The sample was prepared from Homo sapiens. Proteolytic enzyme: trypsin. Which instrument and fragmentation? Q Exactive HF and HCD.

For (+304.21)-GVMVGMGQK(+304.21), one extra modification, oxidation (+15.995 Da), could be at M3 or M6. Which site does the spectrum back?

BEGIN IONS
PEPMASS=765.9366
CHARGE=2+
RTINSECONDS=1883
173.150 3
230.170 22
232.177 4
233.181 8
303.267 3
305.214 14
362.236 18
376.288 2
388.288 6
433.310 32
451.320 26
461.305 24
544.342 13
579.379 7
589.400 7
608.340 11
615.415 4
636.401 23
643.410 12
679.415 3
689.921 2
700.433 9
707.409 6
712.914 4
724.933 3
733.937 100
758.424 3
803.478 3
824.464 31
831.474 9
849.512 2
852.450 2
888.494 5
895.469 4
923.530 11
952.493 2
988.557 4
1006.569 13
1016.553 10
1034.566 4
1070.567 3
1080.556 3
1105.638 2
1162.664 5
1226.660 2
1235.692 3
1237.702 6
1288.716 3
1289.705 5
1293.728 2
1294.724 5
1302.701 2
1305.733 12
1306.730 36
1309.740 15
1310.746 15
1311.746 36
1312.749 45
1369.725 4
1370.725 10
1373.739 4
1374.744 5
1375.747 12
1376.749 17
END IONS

The modification is placed on M3, which gives (+304.21)-GVM(+15.99)VGMGQK(+304.21). For b3 at 608.340, y5 at 824.464 and y6 at 923.530, M3 gives a match and placement on M6 gives none.

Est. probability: 99%
Matched peaks: 451.320 -> y1; 579.379 -> y2; 636.401 -> y3; 824.464 -> y5; 923.530 -> y6; 1070.567 -> y7; 362.236 -> b1; 461.305 -> b2; 608.340 -> b3; 707.409 -> b4; 895.469 -> b6; 952.493 -> b7; 1080.556 -> b8; 1006.569 -> y7-64; 1105.638 -> y8-64; 544.342 -> b3-64; 643.410 -> b4-64; 700.433 -> b5-64; 831.474 -> b6-64; 888.494 -> b7-64; 1016.553 -> b8-64; 433.310 -> a2; 679.415 -> a4; 733.937 -> precursor-64^2; 305.214 -> intact tag